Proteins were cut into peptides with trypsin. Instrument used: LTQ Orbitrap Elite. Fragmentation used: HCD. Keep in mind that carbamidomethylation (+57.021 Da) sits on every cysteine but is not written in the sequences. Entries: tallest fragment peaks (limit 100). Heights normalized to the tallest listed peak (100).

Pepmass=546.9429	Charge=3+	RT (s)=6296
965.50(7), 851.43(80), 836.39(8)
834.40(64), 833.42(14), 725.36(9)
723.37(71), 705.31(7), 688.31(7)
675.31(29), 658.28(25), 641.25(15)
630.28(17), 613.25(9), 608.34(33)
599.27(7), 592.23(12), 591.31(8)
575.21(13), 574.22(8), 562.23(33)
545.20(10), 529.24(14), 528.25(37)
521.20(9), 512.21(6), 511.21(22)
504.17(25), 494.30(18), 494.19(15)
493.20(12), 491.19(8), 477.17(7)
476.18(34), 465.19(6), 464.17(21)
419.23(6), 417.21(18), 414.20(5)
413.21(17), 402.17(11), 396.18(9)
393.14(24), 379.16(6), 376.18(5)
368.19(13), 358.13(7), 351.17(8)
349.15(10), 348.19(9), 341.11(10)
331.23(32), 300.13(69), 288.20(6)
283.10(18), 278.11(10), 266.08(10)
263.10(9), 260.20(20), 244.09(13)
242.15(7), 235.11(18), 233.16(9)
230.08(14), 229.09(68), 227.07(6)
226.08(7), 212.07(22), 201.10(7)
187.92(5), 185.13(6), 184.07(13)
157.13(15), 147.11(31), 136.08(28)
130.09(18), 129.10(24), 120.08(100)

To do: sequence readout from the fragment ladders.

The 3+ precursor ion, m/z 546.9429, has neutral mass 1637.807 Da.

y ladder from the C-terminus, baseline water + proton = 19.018:
y1 147.11: +128.09 = K
y2 260.20: +113.09 = L/I
y3 331.23: +71.03 = A
y4 494.30: +163.07 = Y
y5 608.34: +114.04 = N
y6 723.37: +115.03 = D
y7 851.43: +128.06 = Q
Taking the last y ion from MH+ leaves 787.38 = an unassigned stretch

The b series goes from the N-terminus, and its starting value is a proton (1.007):
b2 229.09: +228.08 = a gap that could be M + P, or N + N
b3 300.13: +71.04 = A
b4 413.21: +113.08 = L/I
b5 528.25: +115.04 = D
b6 675.31: +147.06 = F

Across the two ladders, b 675.31 to the complement of y 851.43: 113.08 = L/I

Result: (228.08 Da)ALDFLQDNYALK, incomplete where a mass is shown. Read L as L or I.

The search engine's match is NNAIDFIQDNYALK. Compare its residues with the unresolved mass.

228.08 Da is NN, whose residues add up to 228.086.
The peptide's calculated mass is 1637.805 Da.

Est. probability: 99%
Fragment annotation: y(1) 147.11; y(2) 260.20; y(3) 331.23; y(4) 494.30; y(5) 608.34; y(6) 723.37; y(7) 851.43; b(2) 229.09; b(3) 300.13; b(4) 413.21; b(5) 528.25; b(6) 675.31; y(1)-18 129.10; y(1)-17 130.09; y(5)-17 591.31; y(7)-18 833.42; y(7)-17 834.40; y(7)-18^2 417.21; b(2)-17 212.07; b(3)-17 283.10; b(4)-17 396.18; b(5)-17 511.21; b(6)-17 658.28; a(2) 201.10; int AI-28 157.13; int AI 185.13; int DN 230.08; int YA 235.11; int IQ 242.15; int QD 244.09; int DF 263.10; int NY 278.11; int YAL 348.19; int NYA 349.15; int QDN 358.13; int IDF 376.18; int DNY 393.14; int DNYA 464.17; int QDNY 521.20; immonium F 120.08; immonium Y 136.08